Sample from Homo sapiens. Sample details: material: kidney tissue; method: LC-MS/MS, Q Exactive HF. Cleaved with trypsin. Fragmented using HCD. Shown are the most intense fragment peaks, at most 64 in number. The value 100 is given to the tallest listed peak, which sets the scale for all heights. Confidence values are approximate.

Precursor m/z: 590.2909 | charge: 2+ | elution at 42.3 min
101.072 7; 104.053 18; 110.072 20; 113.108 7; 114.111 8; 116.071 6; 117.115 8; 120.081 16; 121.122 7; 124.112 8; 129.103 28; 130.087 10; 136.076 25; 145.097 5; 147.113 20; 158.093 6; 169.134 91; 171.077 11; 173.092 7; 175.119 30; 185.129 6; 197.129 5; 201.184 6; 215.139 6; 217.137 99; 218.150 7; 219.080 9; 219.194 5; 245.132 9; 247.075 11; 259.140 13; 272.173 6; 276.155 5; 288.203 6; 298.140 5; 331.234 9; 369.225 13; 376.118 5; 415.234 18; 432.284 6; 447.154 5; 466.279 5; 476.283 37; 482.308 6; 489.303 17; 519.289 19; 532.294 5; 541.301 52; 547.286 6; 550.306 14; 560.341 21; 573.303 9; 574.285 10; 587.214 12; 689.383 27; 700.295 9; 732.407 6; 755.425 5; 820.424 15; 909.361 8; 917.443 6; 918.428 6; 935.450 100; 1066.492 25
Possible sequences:
1. IMN[Deamidated]MEAGTLAK 0.99
Molecular formula: C49H86N12O17S2 | Share of listed intensity explained: 43% | Bonds covered: 10 of 10 | Protein's organism: Homo sapiens | Precursor neutral mass: 1178.567 Da
Ion assignments: immonium M (104.053), y(1)-H2O (129.103), y(1)-NH3 (130.087), y(1) (147.113), a(2) (217.137), y(2) (218.150), b(2) (245.132), y(3) (331.234), int. N[Deamidated]ME (376.118), y(4) (432.284), int. N[Deamidated]MEA (447.154), y(5) (489.303), y(6) (560.341), y(7) (689.383), y(8) (820.424), y(9)-H2O (917.443), y(9)-NH3 (918.428), y(9) (935.450), y(10) (1066.492)